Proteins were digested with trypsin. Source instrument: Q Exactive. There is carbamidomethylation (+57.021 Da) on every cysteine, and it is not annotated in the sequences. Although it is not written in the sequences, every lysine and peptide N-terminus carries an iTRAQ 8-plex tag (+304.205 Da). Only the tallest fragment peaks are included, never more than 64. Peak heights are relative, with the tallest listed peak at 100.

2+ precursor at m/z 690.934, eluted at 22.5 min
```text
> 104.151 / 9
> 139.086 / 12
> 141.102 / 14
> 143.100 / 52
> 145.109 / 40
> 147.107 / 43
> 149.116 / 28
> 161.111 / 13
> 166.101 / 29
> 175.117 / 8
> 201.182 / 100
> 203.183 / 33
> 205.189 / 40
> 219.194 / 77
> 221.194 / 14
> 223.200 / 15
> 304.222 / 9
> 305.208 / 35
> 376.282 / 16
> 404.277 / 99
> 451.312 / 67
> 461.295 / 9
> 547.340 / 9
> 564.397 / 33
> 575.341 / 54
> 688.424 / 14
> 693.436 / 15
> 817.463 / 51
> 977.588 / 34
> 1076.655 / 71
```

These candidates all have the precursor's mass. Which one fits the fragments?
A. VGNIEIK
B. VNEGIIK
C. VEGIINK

Answer: A, VGNIEIK.

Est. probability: 99%
Ion assignments: y1 (451.312); y2 (564.397); y3 (693.436); y6 (977.588); b1 (404.277); b2 (461.295); b3 (575.341); b4 (688.424); b5 (817.463); a1 (376.282); a3 (547.340); intact tag (305.208)